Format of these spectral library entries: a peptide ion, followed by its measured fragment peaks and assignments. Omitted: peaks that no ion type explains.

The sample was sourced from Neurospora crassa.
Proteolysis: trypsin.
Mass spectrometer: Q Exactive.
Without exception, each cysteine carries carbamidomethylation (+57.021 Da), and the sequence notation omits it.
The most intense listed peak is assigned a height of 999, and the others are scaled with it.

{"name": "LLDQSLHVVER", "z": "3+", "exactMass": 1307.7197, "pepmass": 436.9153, "x": [101.0710,102.0560,110.0720,158.0920,175.1190,199.1800,227.1750,304.1620,313.1130,320.1820,331.1240,338.1820,403.2300,420.2370,475.2630,475.7560,502.2990,541.7800,639.3570,752.4420,839.4760], "RelativeIntensity": [180,136,956,103,807,999,202,96,216,283,118,99,341,93,95,148,464,71,586,181,347], "annotation": ["Imm-Q","Imm-E","Imm-H","y1-NH3","y1","a2","b2","y2","int. DQS-H2O","y5^2","int. DQS","int. SLH","y3","y7^2","y8-H2O^2","y8-NH3^2","y4","y9^2","y5","y6","y7"]}
How sure: 0.99

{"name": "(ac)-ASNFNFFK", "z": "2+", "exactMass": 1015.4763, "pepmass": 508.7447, "x": [114.0550,120.0810,129.1020,130.0860,147.1130,183.0760,201.0870,276.1700,294.1810,297.1200,315.1270,349.1510,376.1600,409.1850,441.2490,463.1930,538.2650,555.2900,702.3560,799.3740,816.4010,886.4020,903.4270], "RelativeIntensity": [345,999,508,338,532,61,99,54,383,129,43,63,57,218,219,41,69,189,199,61,54,40,67], "annotation": ["b1","Imm-F","y1-H2O","y1-NH3","y1","b2-H2O","b2","y2-H2O","y2","b3-H2O","b3","int. SNF","int. NFN","int. FNF","y3","int. SNFN","y4-NH3","y4","y5","y6-NH3","y6","y7-NH3","y7"]}
How sure: 0.99